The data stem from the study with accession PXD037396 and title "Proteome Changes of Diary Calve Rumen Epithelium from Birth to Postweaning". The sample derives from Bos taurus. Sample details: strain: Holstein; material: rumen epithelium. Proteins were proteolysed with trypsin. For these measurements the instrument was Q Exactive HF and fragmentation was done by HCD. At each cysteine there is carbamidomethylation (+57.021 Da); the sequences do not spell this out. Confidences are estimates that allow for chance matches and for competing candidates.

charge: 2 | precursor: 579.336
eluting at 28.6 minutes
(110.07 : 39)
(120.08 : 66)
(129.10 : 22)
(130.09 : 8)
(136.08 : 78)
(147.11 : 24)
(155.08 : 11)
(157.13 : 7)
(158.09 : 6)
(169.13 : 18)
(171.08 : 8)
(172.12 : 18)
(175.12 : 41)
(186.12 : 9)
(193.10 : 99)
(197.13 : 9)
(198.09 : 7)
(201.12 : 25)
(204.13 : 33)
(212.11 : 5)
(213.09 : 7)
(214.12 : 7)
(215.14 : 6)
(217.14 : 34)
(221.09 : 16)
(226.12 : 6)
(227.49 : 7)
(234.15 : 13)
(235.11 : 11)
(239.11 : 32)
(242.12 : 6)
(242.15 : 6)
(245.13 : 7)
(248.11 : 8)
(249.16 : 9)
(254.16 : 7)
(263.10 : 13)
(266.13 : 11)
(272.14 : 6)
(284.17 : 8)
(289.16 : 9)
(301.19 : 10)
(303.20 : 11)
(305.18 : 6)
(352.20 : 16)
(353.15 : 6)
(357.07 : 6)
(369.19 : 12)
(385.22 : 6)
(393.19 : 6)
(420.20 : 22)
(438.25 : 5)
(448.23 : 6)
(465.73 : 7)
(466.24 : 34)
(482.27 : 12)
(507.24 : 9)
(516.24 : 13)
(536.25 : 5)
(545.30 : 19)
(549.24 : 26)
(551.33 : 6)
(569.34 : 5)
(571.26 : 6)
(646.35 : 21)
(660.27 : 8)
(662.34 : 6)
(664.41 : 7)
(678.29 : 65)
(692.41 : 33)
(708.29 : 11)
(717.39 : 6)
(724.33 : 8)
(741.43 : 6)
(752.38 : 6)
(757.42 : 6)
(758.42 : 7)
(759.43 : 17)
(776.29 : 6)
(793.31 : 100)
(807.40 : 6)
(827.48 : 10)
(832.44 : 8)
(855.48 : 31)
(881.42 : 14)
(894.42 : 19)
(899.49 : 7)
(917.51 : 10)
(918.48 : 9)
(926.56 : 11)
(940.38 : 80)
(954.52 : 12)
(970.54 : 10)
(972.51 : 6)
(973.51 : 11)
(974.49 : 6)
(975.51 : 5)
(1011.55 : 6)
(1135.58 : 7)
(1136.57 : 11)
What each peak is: {"y1 +K": 147.11, "y2 +G": 204.13, "y3 +V": 303.20, "b3 +RPD": 369.19, "b4 +I": 482.27, "b6 +PI": 692.41, "b7 +Y": 855.48, "b8 +V": 954.52, "b9 +G": 1011.55, "y1-H2O": 129.10, "y1-NH3": 130.09, "y2-H2O": 186.12, "a6": 664.41, "a7": 827.48, "imm Y": 136.08}
Candidate peptides:
1) RPDIPIYVGK	confident, 99%
PTMs: none; Molecular formula: C54H88N14O14; Backbone bonds with an ion: 6 of 9; Stretches of unproven order: R1-D3, P5-I6